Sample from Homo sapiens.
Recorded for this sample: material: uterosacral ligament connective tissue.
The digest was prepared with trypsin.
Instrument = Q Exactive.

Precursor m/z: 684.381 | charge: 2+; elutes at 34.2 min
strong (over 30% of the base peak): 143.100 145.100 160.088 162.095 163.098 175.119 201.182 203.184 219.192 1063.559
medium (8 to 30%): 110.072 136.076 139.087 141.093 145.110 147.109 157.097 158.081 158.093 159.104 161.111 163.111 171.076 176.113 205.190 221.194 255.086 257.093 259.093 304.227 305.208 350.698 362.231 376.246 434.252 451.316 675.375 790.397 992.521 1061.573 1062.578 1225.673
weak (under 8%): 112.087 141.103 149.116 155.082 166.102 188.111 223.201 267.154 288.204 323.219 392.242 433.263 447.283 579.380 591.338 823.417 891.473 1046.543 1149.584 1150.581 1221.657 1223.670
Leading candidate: (+304.21)-ATNMTVSAIR 99%
Modified residues: an iTRAQ 8-plex tag on the N-terminus; Calculated monoisotopic mass: 1366.7545 Da; Bonds covered: 6 of 9; Protein's organism: Homo sapiens; Order not shown by the fragments: M4-T5, V6-A8
Peak identities:
112.087 → R-17 immonium
158.093 → y1-17
175.119 → y1
288.204 → y2
376.246 → b1
591.338 → b3
675.375 → precursor-18^2+
823.417 → b5
891.473 → y8
992.521 → y9